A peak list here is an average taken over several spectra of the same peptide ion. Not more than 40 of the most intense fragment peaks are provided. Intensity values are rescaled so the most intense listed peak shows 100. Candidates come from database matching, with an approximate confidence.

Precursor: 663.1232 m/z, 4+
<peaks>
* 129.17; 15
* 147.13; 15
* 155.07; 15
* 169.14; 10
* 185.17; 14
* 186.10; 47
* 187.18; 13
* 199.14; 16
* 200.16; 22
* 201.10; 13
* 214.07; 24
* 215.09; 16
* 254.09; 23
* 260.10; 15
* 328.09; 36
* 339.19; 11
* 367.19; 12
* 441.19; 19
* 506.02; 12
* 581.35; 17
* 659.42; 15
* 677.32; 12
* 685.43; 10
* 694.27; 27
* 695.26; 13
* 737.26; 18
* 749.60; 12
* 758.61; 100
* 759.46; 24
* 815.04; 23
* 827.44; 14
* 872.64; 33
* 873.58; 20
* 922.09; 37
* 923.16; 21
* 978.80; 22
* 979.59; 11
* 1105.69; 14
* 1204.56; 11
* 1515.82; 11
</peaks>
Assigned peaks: 147.13 [y1+], 260.10 [y2+], 1204.56 [y10+], 659.42 [y11++], 1515.82 [y13+], 758.61 [y13++], 506.02 [y13+++], 815.04 [y14++], 872.64 [y15++], 922.09 [y16++], 978.80 [y17++], 737.26 [y20+++], 214.07 [b2+], 328.09 [b3+], 441.19 [b4+], 694.27 [b7+], 749.60 [y13-H2O++], 677.32 [b7-NH3+], 186.10 [a2+], 695.26 [b7+ isotope]
Top candidate: NVNLPGVIVDLPTLTDKDKEDILK 0.99
Modified residues: none
Monoisotopic mass: 2648.4636 Da
Bonds covered: 12 of 23
Order not fixed by the main ion series: N1-V2, P5-V7, P12-T13, T15-I22

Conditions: Organism(s): Zea mays. MS2 fragmentation method: HCD. Low-resolution MS/MS; allow 0.5 m/z on fragment masses.